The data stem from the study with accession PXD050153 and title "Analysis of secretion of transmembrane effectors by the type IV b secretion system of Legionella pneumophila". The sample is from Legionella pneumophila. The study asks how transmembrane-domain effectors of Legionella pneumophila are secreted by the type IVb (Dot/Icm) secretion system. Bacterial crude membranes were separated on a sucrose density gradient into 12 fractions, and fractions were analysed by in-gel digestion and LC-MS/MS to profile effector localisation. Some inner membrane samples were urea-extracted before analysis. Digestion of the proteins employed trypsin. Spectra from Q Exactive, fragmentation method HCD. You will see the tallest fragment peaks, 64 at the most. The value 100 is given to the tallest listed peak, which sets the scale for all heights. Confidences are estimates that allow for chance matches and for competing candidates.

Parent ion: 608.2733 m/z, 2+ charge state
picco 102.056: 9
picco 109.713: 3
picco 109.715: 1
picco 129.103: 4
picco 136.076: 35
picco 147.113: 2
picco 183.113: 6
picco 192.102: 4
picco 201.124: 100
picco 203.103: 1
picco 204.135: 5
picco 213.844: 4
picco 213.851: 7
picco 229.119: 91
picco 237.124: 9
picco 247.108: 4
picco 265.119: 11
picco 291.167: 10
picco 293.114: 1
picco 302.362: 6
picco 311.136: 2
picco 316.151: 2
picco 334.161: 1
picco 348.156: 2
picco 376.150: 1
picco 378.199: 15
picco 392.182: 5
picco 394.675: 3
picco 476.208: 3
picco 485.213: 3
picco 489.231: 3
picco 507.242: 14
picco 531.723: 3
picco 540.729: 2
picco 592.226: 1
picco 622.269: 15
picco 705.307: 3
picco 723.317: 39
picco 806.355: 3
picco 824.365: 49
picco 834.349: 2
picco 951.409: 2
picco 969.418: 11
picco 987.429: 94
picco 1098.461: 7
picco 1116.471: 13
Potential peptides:
#1 VEYTTDESSGK, probability 99%
Modified residues: none; Elemental formula: C50H78N12O23; Mass error: +1.5 ppm; Matched intensity: 91%; Bonds covered: 10 of 10; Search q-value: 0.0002; Taxon: Legionella pneumophila; Neutral mass: 1214.532 Da; Termini: one end was not made by the enzyme; Order not shown by the fragments: none
Ion assignments: a2 = 201.124; y9 = 987.429; b2 = 229.119; y8 = 824.365; y7 = 723.317; Imm-Y = 136.076; y6 = 622.269; y4 = 378.199; y5 = 507.242; y10 = 1116.471; internal YT = 265.119; y9-H2O = 969.418; y3 = 291.167; Imm-E = 102.056; internal YT-CO = 237.124; y10-H2O = 1098.461; y2 = 204.135; b3 = 392.182; internal YT-H2O = 247.108; y1-H2O = 129.103; y8-H2O = 806.355; y5-H2O = 489.231; y9-H2O 2+ = 485.213; y7-H2O = 705.307; y1 = 147.113; internal EY = 293.114; internal TT = 203.103